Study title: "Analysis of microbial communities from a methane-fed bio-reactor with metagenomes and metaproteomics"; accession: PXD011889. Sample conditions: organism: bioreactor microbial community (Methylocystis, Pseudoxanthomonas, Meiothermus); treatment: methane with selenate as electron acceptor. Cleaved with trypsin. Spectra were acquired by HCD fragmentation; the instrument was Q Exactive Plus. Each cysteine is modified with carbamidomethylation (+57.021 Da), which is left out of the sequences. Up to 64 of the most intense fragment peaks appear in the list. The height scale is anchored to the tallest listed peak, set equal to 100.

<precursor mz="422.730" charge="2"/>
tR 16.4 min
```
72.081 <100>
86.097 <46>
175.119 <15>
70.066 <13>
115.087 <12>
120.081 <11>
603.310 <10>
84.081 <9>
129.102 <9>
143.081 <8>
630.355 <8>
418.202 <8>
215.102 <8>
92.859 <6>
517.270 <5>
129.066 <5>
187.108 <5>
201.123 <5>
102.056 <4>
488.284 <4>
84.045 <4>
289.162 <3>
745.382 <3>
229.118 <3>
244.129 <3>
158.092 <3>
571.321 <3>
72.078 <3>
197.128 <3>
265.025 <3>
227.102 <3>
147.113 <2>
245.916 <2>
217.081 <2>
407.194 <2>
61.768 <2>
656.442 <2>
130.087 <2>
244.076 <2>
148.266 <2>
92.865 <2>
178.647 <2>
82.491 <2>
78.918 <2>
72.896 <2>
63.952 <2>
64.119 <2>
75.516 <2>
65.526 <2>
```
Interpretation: VDLVENR [confident]
PTMs: none | Theoretical neutral mass: 843.4450 Da | Matched intensity: 62% | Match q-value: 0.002 | Neutral mass: 843.445 Da | Order not fixed by the main ion series: none
Peaks accounted for:
```
72.081 <100> "Imm-V"
86.097 <46> "Imm-L/I"
175.119 <15> "y1"
70.066 <13> "?"
115.087 <12> "?"
120.081 <11> "?"
603.310 <10> "?"
84.081 <9> "?"
129.102 <9> "?"
143.081 <8> "?"
630.355 <8> "y5"
418.202 <8> "y3"
215.102 <8> "b2"
92.859 <6> "?"
517.270 <5> "y4"
129.066 <5> "?"
187.108 <5> "a2"
201.123 <5> "DL-CO internal"
102.056 <4> "Imm-E"
488.284 <4> "?"
84.045 <4> "Imm-E-H2O"
289.162 <3> "y2"
745.382 <3> "y6"
229.118 <3> "DL internal"
244.129 <3> "?"
158.092 <3> "y1-NH3"
571.321 <3> "?"
72.078 <3> "?"
197.128 <3> "?"
265.025 <3> "?"
227.102 <3> "?"
147.113 <2> "?"
245.916 <2> "?"
217.081 <2> "?"
407.194 <2> "?"
61.768 <2> "?"
656.442 <2> "?"
130.087 <2> "?"
244.076 <2> "?"
148.266 <2> "?"
92.865 <2> "?"
178.647 <2> "?"
82.491 <2> "?"
78.918 <2> "?"
72.896 <2> "?"
63.952 <2> "?"
64.119 <2> "?"
75.516 <2> "?"
65.526 <2> "?"
```